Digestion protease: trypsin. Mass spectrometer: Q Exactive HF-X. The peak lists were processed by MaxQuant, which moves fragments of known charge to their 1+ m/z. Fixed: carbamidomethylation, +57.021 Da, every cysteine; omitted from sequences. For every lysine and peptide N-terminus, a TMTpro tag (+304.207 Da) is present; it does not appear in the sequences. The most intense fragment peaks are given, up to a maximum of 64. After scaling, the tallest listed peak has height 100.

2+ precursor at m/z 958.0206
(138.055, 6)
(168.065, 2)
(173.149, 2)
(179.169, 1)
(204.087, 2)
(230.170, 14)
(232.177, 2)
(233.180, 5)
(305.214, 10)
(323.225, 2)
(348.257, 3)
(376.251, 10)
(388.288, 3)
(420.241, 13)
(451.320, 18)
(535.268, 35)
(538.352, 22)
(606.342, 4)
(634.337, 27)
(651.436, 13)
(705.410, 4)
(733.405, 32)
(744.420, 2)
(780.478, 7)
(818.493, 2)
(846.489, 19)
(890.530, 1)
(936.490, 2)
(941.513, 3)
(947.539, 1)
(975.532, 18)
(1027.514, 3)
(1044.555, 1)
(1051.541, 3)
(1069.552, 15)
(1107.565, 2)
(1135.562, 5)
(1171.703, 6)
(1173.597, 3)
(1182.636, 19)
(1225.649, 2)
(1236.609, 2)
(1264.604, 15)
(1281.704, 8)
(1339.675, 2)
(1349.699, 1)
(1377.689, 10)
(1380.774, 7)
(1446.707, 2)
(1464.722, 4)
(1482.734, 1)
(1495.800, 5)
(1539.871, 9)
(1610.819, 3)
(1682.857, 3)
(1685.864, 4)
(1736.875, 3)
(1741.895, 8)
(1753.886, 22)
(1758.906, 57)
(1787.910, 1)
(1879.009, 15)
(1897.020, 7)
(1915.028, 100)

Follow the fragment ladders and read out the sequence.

Precursor m/z = 958.0206, charge = 2+, neutral mass = 1914.027 Da.

y series, read from the C-terminus, beginning at water plus a proton (19.018):
y1 451.320: +432.302 = K(+304.21)
y2 538.352: +87.032 = S
y3 651.436: +113.084 = L/I
y4 780.478: +129.042 = E
y6 1069.552: +289.074 = possibly C(+57.02) + E (order not shown)
y7 1182.636: +113.084 = L/I
y8 1281.704: +99.068 = V
y9 1380.774: +99.070 = V
y10 1495.800: +115.026 = D
The gap from the last y ion to the whole peptide (MH+) is 419.23, which corresponds to D with the terminal +304.21

Reading the b ions from the N-terminus, with a proton (1.007) as the start:
b1 420.241: +419.234 = D with the terminal +304.21
b2 535.268: +115.027 = D
b3 634.337: +99.069 = V
b4 733.405: +99.068 = V
b5 846.489: +113.084 = L/I
b6 975.532: +129.043 = E
b7 1135.562: +160.030 = C(+57.02)
b8 1264.604: +129.042 = E
b9 1377.689: +113.085 = L/I
b10 1464.722: +87.033 = S
From: last b ion; to: whole peptide (MH+ - H2O); difference: 432.30 = K(+304.21)

We match the spectrum to DDVVLECELSK, calculated mass 1914.027 Da. Telling L from I takes more than these masses.

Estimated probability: 0.99
Explained peaks:
| m/z | ion |
|---|---|
| 305.21 | cleaved tag |
| 420.24 | b1 |
| 451.32 | y1 |
| 535.27 | b2 |
| 538.35 | y2 |
| 606.34 | a3 |
| 634.34 | b3 |
| 651.44 | y3 |
| 705.41 | a4 |
| 733.41 | b4 |
| 780.48 | y4 |
| 818.49 | a5 |
| 846.49 | b5 |
| 947.54 | a6 |
| 975.53 | b6 |
| 1051.54 | y6-H2O |
| 1069.55 | y6 |
| 1107.57 | a7 |
| 1135.56 | b7 |
| 1182.64 | y7 |
| 1236.61 | a8 |
| 1264.60 | b8 |
| 1281.70 | y8 |
| 1349.70 | a9 |
| 1377.69 | b9 |
| 1380.77 | y9 |
| 1446.71 | b10-H2O |
| 1464.72 | b10 |
| 1495.80 | y10 |
| 1915.03 | precursor |